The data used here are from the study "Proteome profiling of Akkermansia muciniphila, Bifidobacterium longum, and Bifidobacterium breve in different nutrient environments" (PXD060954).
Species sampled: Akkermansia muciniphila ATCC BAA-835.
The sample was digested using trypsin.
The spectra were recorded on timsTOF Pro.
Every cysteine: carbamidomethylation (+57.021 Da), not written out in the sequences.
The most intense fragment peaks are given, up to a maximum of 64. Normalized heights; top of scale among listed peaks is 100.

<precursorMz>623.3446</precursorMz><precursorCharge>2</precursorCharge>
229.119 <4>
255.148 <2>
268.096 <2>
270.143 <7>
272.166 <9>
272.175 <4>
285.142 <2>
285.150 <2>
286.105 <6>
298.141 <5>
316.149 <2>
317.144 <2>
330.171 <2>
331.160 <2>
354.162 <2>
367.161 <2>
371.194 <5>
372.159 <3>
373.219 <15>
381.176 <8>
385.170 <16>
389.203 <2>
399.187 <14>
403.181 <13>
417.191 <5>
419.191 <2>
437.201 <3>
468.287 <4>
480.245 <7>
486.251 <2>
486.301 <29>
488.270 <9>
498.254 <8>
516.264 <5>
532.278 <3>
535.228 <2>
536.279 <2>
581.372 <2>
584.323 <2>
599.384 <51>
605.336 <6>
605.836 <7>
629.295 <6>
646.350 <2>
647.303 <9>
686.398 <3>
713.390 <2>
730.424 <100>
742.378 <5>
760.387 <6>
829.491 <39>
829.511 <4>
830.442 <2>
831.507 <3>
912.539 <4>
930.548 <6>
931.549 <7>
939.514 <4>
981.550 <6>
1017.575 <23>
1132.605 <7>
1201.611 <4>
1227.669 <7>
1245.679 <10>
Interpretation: IDSTVMLLTPR, probability 0.99
PTMs: none | Molecular formula: C54H96N14O17S | Bond coverage: 9 of 10 | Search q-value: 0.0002 | From protein: Ribosomal RNA small subunit methyltransferase A (rsmA, B2UR67) | Protein positions: 191-201 | Taxon: Akkermansia muciniphila | Residues whose order the peaks leave open: P10-R11
Labelled peaks:
ion	m/z
y6+	730.424
y5+	599.384
y7+	829.491
y4+	486.301
y9+	1017.575
y3+	373.219
b4-H2O+	399.187
int(DSTV)	403.181
precursor+	1245.679
a5+	488.270
b6+	647.303
b5-H2O+	498.254
y10+	1132.605
b7+	760.387
y8+	930.548
b6-H2O+	629.295
b3-H2O+	298.141
b4+	417.191
b5+	516.264
b7-H2O+	742.378
y2+	272.175
y8-H2O+	912.539
b2+	229.119
y4-H2O+	468.287
int(STVM)	419.191
y6-NH3+	713.390
a4+	389.203
y2-NH3+	255.148
y5-H2O+	581.372
b3+	316.149